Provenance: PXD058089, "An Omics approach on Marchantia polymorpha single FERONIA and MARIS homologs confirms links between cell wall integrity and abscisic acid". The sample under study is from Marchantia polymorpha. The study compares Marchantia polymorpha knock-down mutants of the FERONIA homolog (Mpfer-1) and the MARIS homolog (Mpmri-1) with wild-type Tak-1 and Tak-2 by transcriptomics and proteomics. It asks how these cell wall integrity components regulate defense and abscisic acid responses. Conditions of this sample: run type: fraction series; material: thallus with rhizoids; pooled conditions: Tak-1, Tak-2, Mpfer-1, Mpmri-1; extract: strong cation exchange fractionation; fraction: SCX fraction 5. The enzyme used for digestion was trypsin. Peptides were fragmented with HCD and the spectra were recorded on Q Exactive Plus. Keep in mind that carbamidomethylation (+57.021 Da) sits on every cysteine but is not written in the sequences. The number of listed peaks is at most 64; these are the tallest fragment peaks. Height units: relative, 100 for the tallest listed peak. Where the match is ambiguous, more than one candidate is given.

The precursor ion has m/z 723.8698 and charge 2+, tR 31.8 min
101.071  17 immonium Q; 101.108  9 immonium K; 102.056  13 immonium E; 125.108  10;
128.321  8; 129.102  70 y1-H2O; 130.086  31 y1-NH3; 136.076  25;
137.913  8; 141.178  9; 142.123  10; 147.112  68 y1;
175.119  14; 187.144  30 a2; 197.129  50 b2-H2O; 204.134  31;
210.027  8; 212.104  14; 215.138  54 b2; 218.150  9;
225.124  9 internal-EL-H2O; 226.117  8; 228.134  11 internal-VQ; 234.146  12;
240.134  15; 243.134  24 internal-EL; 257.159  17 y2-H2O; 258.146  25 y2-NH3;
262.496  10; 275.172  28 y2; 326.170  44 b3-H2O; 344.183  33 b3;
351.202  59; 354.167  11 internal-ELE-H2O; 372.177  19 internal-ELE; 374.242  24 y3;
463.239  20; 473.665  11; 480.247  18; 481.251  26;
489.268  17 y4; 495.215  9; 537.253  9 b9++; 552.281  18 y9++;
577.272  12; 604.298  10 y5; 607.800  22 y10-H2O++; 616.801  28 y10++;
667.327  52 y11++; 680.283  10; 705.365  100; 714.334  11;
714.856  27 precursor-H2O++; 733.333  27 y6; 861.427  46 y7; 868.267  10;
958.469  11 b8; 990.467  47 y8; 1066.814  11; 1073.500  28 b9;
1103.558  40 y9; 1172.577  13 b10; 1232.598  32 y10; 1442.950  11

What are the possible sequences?
1. LTELEKEDDVQK: 0.99